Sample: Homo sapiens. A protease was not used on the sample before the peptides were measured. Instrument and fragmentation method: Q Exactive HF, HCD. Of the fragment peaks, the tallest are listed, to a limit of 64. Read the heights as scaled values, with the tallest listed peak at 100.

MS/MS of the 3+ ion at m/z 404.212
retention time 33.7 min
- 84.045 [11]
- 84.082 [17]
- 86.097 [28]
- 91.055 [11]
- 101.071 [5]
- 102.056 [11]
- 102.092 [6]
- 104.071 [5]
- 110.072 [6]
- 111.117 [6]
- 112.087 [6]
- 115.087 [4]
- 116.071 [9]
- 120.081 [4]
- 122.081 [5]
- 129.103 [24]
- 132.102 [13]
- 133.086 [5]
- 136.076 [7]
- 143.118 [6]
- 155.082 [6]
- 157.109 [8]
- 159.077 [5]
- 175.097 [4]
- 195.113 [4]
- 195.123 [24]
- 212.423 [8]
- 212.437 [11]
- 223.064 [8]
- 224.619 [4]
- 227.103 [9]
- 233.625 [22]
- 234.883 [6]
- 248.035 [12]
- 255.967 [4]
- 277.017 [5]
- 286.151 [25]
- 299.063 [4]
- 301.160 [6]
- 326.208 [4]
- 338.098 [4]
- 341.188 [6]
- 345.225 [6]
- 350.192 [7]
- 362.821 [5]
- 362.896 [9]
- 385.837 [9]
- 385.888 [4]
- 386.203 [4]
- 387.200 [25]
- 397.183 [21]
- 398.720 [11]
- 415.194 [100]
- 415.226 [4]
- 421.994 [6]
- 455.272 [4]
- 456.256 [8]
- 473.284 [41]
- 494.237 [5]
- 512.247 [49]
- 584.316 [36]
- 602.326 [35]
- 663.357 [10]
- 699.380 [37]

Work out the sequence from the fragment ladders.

Neutral mass 1209.614 Da (precursor m/z 404.212, 3+).

The y series goes from the C-terminus, and its starting value is water plus a proton (19.018):
y1 132.102: +113.084 = L/I
y3 345.225: +213.123 = possibly G + R, or N + V
y4 473.284: +128.059 = Q
y5 602.326: +129.042 = E
y6 699.380: +97.054 = P
Delta mass, final y ion to intact peptide (MH+): 511.24 = a gap, not read here

For the b series, read from the N-terminus and start from a proton (1.007):
b2 286.151: +285.144 = possibly E + R, or V + W
b3 415.194: +129.043 = E
b4 512.247: +97.053 = P

Together the steps give [285.144]EPPEQ[213.123]L, with each open stretch written as its mass. L is written for L/I.

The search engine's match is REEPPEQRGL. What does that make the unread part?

Gap 285.144 -> RE (285.144)
Gap 213.123 -> RG (213.123)
Total: 1209.610 Da calculated, 1209.614 Da from the precursor.

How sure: 99%
Identified fragments:
  84.045 imm E-H2O
  86.097 imm L/I
  101.071 imm Q
  102.056 imm E
  112.087 imm R-NH3
  132.102 y1
  195.113 int. PP
  227.103 int. EP
  286.151 b2
  341.188 y6-H2O^2+
  345.225 y3
  350.192 y6^2+
  387.200 a3
  397.183 b3-H2O
  398.720 y7^2+
  415.194 b3
  455.272 y4-H2O
  456.256 y4-NH3
  473.284 y4
  494.237 b4-H2O
  512.247 b4
  584.316 y5-H2O
  602.326 y5
  699.380 y6